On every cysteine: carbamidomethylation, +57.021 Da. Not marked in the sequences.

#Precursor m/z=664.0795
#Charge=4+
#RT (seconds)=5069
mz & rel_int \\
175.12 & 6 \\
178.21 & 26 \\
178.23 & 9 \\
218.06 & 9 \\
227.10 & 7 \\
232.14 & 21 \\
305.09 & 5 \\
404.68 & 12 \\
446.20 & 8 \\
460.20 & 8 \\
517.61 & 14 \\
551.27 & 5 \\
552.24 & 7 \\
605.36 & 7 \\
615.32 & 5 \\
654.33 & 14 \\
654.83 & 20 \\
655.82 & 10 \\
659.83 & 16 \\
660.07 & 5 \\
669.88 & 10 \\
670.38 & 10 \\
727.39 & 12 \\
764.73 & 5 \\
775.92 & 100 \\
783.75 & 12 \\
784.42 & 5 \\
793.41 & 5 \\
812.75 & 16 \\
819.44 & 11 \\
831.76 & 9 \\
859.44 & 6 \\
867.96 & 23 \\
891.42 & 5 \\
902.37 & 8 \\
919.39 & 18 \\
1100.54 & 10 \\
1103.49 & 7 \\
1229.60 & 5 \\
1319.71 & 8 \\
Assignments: y(1) (175.12); y(2) (232.14); y(11)^2+ (605.36); y(12)^2+ (669.88); y(13)^2+ (727.39); y(14)^2+ (775.92); y(14)^3+ (517.61); y(15)^2+ (819.44); y(16)^2+ (867.96); y(20)^3+ (764.73); y(21)^3+ (783.75); y(22)^3+ (812.75); y(23)^3+ (831.76); b(2) (218.06); b(3) (305.09); b(8) (919.39); b(8)^2+ (460.20); b(10)^2+ (552.24); y(16)-NH3^2+ (859.44); b(8)-NH3 (902.37); precursor-NH3^4+ (659.83); y(12)^2+ isotope (670.38)
Rank 1: CGSGLRCQPSPDEARPLQALLDGR - secure
PTMs: only the fixed ones
Mass error: +1.1 ppm
Backbone bonds with an ion: 12 of 23
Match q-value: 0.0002
Taxon: Macaca mulatta
Observed mass: 2652.289 Da
Order taken from the database: L5-Q8, A14-D22

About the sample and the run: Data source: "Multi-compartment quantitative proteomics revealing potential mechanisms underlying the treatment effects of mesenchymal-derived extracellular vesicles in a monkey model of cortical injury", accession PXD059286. Taxonomy: Macaca mulatta. Sample details: material: depleted plasma; health: cortical injury of primary motor cortex; time: 14 days after injury (before second infusion). Proteins were digested with trypsin. Tandem mass spectra were obtained on Orbitrap Fusion Lumos by means of HCD fragmentation.